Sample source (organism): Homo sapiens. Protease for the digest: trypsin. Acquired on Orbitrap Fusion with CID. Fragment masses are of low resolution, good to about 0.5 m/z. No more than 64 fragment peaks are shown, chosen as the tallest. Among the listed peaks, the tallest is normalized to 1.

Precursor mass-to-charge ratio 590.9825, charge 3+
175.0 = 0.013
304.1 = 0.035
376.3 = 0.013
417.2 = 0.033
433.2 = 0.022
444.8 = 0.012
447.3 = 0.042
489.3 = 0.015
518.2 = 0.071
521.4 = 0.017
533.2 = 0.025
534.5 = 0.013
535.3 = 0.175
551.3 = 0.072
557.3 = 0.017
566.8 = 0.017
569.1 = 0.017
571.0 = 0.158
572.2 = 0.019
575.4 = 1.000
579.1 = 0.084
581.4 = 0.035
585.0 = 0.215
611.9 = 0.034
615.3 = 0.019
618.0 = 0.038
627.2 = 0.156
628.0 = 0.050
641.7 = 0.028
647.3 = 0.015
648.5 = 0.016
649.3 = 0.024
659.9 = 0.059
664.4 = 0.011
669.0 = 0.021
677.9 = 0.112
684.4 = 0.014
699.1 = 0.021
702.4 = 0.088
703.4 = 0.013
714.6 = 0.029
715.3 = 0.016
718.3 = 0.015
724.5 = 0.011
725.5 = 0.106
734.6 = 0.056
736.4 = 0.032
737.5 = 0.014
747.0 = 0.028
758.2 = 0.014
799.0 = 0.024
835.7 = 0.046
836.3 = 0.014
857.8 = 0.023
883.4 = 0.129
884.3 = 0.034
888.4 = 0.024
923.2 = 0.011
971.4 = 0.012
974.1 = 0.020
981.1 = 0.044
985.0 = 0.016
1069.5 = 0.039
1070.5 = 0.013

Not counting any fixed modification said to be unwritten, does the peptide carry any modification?
Yes, the peptide is modified: a TMT 6/10/11-plex tag on the N-terminus.

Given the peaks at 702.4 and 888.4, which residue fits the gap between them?
Gap: 186.0 | Match: tryptophan (W) | Residue mass: 186.1

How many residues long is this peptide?
It has 13 residues.

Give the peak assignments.
585.0 precursor-H2O 3+ | 535.3 b7 2+ | 627.2 b9 2+ | 883.4 b6 | 677.9 b10 2+ | 725.5 b11-H2O 2+ | 702.4 y6 | 734.6 b11 2+ | 1069.5 b7 | 304.1 y2 | 884.3 b6 iso1 | 417.2 y3 | 736.4 b5 | 649.3 b4 | 799.0 b12 2+ | 888.4 y7 | 433.2 b6-H2O 2+ | 669.0 b10-H2O 2+ | 737.5 b5 iso1 | 1070.5 b7 iso1 | 703.4 y6 iso1

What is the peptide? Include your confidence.
[TMT6plex]-ANAYSFWLATIER (prob. 99%)

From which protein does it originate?
Collagen alpha-1(IV) chain (COL4A1, P02462), residues 1626 to 1638.